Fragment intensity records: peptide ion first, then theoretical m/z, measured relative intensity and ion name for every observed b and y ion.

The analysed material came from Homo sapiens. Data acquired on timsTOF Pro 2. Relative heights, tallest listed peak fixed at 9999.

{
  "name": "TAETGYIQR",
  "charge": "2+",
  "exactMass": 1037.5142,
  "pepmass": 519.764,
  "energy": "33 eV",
  "mz": [416.26,866.44,737.39,403.18,636.35,937.47,579.32],
  "abundance": [9999,6640,4643,4428,3427,2357,928],
  "ann": ["y3","y7","y6","b4","y5","y8","y4"]
}

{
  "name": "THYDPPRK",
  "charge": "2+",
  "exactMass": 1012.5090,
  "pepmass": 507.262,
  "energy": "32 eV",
  "mz": [497.32,239.11,402.18,775.41,912.47,400.27,612.35,517.20,867.41,614.26,303.21],
  "abundance": [9999,4384,2201,1505,1052,1019,922,663,599,518,485],
  "ann": ["y4","b2","b3","y6","y7","y3","y5","b4","b7","b5","y2"]
}

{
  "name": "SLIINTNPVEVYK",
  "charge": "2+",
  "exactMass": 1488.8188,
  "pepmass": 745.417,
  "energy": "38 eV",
  "mz": [314.21,949.50,538.29,409.24,734.41,848.45,1063.54,1289.71,1176.63],
  "abundance": [9999,9208,8944,8290,6840,6840,6708,5131,3027],
  "ann": ["b3","y8","y4","y3","y6","y7","y9","y11","y10"]
}

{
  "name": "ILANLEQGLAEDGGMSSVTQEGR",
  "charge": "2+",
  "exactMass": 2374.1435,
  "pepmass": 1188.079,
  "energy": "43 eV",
  "mz": [689.36,1593.72,361.18,525.34,412.26,782.44,590.29,994.46,1423.61,654.38,776.39,863.42,489.24,1223.53,1152.63,1051.48,1023.58],
  "abundance": [9999,9184,8954,8837,8373,7094,6625,6279,6044,5815,5815,4301,3371,2673,2558,1163,1047],
  "ann": ["y6","y16","y3","b5","b4","b7","y5","y9","y14","b6","y7","y8","y4","y12","b11","y10","b10"]
}

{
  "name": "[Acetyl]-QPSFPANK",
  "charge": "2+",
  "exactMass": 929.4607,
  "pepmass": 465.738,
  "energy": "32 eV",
  "mz": [429.25,355.16,261.16,502.23,599.28,670.32,576.31,784.36],
  "abundance": [9999,9350,6235,5439,1705,1676,1265,323],
  "ann": ["y4","b3","y2","b4","b5","b6","y5","b7"]
}

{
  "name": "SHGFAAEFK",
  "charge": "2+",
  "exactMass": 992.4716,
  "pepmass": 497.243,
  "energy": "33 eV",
  "mz": [294.18,571.26,423.22,500.23,282.12,769.39,494.26,565.30,700.30],
  "abundance": [9999,6747,5248,4375,4311,3625,3501,3000,1500],
  "ann": ["y2","b6","y3","b5","b3","y7","y4","y5","b7"]
}

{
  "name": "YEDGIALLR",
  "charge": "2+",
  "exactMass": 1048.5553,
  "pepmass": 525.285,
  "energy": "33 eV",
  "mz": [642.43,293.11,757.46,585.41,408.14,401.29,288.20,472.32,886.50],
  "abundance": [9999,6132,5912,4843,2844,2710,2311,1911,1378],
  "ann": ["y6","b2","y7","y5","b3","y3","y2","y4","y8"]
}

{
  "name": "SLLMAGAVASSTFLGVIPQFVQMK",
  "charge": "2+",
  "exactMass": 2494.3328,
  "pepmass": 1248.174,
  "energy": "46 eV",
  "mz": [505.28,278.15,406.21,877.46,990.54,652.35,516.29,1349.71,743.41,901.48,1089.61,644.34,814.45,1259.72,1236.63,1146.63,1505.80],
  "abundance": [9999,9862,9306,8749,8471,8193,7221,6806,6113,5000,4721,4582,4443,4028,3471,1250,1250],
  "ann": ["y4","y2","y3","y7","y8","y5","b5","b14","b8","b10","y9","b7","b9","y11","b13","y10","b16"]
}

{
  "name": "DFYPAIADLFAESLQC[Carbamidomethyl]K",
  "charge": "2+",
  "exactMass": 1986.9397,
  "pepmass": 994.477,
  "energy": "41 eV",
  "mz": [635.32,1095.55,707.34,548.29,594.26,426.17,778.38,1281.61,835.40,1006.49],
  "abundance": [9999,7382,6430,6069,5478,5117,4404,4284,3928,2619],
  "ann": ["y5","y9","b6","y4","b5","b3","b7","y11","y7","b9"]
}

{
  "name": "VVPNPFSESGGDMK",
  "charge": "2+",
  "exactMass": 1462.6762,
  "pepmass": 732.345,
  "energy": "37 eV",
  "mz": [507.22,1265.55,810.33,1014.49,1168.49,1054.45,957.40,594.26,723.30],
  "abundance": [9999,7875,7499,7499,6000,5873,5000,4250,2500],
  "ann": ["y5","y12","y8","b10","y11","y10","y9","y6","y7"]
}

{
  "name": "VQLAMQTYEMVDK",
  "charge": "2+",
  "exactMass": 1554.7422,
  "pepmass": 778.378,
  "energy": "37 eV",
  "mz": [1328.62,784.35,262.14,361.21,1013.46,1144.50,492.25,1215.54],
  "abundance": [9999,8461,6537,6152,5000,2212,2115,865],
  "ann": ["y11","y6","y2","y3","y8","y9","y4","y10"]
}

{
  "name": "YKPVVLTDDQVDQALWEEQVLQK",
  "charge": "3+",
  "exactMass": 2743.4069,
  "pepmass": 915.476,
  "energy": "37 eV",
  "mz": [1179.09,936.48,530.28,786.90,615.38,1065.52,1129.55,587.36,629.84,916.51,1001.00,751.38,873.47,843.44,586.82,580.30,388.26,686.37,1172.63,275.17,1059.55,1258.67,487.32,744.43,1371.73,1685.87,801.49,700.44,1243.67],
  "abundance": [9999,9706,8529,8236,7255,7255,7255,7060,6962,6962,6664,6469,6274,6078,5883,5786,5195,5195,5000,4902,4314,4216,4018,3921,3823,3725,3628,3332,882],
  "ann": ["b20^2","b16^2","y8^2","b14^2","y5","b18^2","b19^2","b5","b11^2","b8","b17^2","b13^2","y7","b15^2","y9^2","b10^2","y3","y11^2","y9","y2","y8","b11","y4","y6","y11","b15","b7","b6","y10"]
}